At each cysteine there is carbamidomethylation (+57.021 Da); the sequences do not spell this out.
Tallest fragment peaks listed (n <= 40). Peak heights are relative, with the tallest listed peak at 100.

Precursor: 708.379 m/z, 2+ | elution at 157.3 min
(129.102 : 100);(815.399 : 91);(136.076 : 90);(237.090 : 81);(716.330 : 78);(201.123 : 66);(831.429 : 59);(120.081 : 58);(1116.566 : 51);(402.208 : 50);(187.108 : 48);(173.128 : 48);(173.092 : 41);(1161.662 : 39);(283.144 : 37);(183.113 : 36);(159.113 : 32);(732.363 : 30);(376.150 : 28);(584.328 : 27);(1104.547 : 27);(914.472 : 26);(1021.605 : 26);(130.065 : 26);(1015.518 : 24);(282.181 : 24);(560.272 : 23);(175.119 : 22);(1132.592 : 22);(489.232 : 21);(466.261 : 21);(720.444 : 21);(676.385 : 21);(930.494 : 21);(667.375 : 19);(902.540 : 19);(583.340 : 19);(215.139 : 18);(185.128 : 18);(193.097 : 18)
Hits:
1) VTVGILHSLTGTM(ox)A, high, 85%
PTMs: oxidation on M13 | Elemental formula: C61H106N16O20S | Matched intensity: 31% | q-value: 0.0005 | Neutral mass: 1414.743 Da | Peptide ends: one end was not made by the enzyme | Residues the ladder does not order: V1-T2, G4-H7, S8-T10, G11-T12, M13-A14
Assignments:
y2: 237.090
y11: 1116.566
b2: 201.123
b7: 720.444
b10: 1021.605
y2-64: 173.092
b2-18: 183.113
b3-18: 282.181
b9-18: 902.540
b12-18: 1161.662
a2: 173.128
prec-64^2+: 676.385

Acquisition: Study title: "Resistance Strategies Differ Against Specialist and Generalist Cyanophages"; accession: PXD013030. Conditions of this sample: organism: Synechococcus; treatment: cyanophage infection. Peptides were produced with trypsin as the protease. Which instrument and fragmentation? Q Exactive and HCD.